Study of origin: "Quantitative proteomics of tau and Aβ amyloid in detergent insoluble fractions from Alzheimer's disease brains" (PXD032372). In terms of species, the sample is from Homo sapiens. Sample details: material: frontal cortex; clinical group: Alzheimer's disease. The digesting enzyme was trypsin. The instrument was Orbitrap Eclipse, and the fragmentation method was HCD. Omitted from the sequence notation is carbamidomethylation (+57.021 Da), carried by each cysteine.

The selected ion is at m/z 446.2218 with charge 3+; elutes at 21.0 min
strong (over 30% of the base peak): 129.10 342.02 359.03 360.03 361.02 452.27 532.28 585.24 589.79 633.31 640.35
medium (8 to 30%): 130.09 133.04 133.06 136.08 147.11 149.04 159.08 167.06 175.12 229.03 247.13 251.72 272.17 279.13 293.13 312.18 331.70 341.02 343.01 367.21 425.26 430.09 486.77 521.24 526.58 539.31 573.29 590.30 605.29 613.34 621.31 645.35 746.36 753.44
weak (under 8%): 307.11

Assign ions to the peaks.
133.04 immonium C(cam), 159.08 b2, 175.12 y1, 272.17 y2, 331.70 y5++, 367.21 y6++, 452.27 y8++, 532.28 y9++, 589.79 y10++, 633.31 y11++, 645.35 y5-NH3

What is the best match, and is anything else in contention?
1. ASDCGLAPHRPR, probability 0.99
Probable co-eluting peptide: KM[+15.9949]GDHLTNLHR [z=3] - 312.18 y2, 425.26 y3, 539.31 y4, 585.24 b5, 753.44 y6